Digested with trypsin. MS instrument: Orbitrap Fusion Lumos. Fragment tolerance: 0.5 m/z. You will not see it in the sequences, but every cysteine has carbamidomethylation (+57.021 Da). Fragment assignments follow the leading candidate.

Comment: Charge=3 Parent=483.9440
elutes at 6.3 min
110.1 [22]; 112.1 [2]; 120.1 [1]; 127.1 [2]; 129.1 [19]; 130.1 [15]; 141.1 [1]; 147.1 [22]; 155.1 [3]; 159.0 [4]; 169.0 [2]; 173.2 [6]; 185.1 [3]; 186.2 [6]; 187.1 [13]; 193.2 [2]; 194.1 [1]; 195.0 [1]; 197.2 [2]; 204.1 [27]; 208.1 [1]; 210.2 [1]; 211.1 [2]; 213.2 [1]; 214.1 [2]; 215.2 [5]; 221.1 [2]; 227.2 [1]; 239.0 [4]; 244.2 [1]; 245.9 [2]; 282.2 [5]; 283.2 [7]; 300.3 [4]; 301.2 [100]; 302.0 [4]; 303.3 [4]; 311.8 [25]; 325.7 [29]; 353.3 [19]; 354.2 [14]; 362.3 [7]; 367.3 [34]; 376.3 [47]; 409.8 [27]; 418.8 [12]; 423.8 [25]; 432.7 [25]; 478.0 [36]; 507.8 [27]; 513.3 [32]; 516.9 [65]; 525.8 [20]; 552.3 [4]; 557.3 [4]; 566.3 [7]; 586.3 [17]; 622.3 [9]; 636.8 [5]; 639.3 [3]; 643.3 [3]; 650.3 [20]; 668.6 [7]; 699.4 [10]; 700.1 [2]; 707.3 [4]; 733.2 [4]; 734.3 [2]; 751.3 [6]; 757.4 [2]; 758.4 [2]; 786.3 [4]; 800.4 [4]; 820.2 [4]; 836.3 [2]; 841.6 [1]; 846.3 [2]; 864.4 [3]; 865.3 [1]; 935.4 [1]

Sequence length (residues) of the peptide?
13 amino acid residues.

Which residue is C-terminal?
K, that is, lysine.

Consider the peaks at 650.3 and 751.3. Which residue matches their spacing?
The match is threonine (T): gap 101.0, residue mass 101.0.

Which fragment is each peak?
147.1,y1
204.1,y2
301.2,y3
586.3,y6
699.4,y7
800.4,y8
513.3,b4
650.3,b5
325.7,b5²⁺
751.3,b6
376.3,b6²⁺
864.4,b7
432.7,b7²⁺
525.8,b9²⁺
129.1,y1-H2O
186.2,y2-H2O
187.1,y2-NH3
283.2,y3-H2O
423.8,b7-H2O²⁺
516.9,b9-H2O²⁺
566.3,b10-H2O²⁺
622.3,a5
367.3,b6-H2O²⁺ or b3-H2O
478.0,p-H2O³⁺
110.1,immonium H
865.3,b7+i

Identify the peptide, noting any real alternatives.
1. DRLQHTLVSVPGK (prob. 99%)